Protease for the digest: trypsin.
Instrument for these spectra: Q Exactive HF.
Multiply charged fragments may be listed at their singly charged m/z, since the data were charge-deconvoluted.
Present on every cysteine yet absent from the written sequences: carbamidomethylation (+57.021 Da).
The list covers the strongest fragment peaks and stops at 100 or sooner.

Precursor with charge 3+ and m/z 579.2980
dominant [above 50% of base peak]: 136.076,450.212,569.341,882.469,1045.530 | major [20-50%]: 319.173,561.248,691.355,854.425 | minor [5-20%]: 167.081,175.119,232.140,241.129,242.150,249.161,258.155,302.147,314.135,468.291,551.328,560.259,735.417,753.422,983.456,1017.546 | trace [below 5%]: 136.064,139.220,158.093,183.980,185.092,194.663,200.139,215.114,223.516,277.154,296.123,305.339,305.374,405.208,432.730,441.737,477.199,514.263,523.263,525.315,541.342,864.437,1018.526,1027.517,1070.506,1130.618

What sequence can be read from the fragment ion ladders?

Precursor record: m/z 579.2980 | charge 3+ | neutral mass 1734.872 Da.

y ladder, read from the C-terminal end, beginning with water plus a proton (19.018):
y1 175.119: +156.101 = R
y2 232.140: +57.021 = G
y3 319.173: +87.033 = S
y4 450.212: +131.039 = M
y6 691.355: +241.143 = a gap (could be L/I + Q, in either order)
y7 854.425: +163.070 = Y
y8 983.456: +129.031 = E
y9 1070.506: +87.050 = S
From the last y ion up to MH+: 665.37 = an open gap

Starting from a proton (1.007), the b series reads from the N-terminus:
b2 258.155: +257.148 = a gap (could be E + K, or R + T, in either order)
b4 468.291: +210.136 = a gap (could be L/I + P, in either order)
b5 569.341: +101.050 = T
b7 753.422: +184.081 = a gap (could be P + S, in either order)
b8 882.469: +129.047 = E
b9 1045.530: +163.061 = Y

Joining the ladders at b 569.341 and y 1070.506: 97.04 = P

So far the sequence reads [257.148][210.136]TPSEY[241.143]MSGR, with masses in place of the unread parts.

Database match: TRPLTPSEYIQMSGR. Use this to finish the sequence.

TR accounts for the 257.148 gap (calc. 257.149).
PL accounts for the 210.136 gap (calc. 210.137).
IQ accounts for the 241.143 gap (calc. 241.143).
The whole peptide comes to 1734.872 Da, against 1734.872 measured.

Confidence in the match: 0.99
Assignments:
- b8, 882.469
- immonium Y, 136.076
- y4, 450.212
- b9, 1045.530
- b5, 569.341
- y6, 691.355
- y7, 854.425
- y3, 319.173
- y5-NH3, 561.248
- y5-H2O, 560.259
- b5-H2O, 551.328
- int YI-CO, 249.161
- b7, 753.422
- y1, 175.119
- y2, 232.140
- b2, 258.155
- b2-NH3, 241.129
- int PSE, 314.135
- b4, 468.291
- int PS-H2O, 167.081
- b7-H2O, 735.417
- y8, 983.456
- y3-NH3, 302.147
- int IQ, 242.150
- b8-H2O(2+), 432.730
- int PS, 185.092
- b9(2+), 523.263
- int PSE-H2O, 296.123
- y2-NH3, 215.114
- b8(2+), 441.737
- int YI, 277.154
- a5, 541.342
- y9, 1070.506
- y1-NH3, 158.093
- int PSEY, 477.199
- b9-H2O(2+), 514.263
- b9-H2O, 1027.517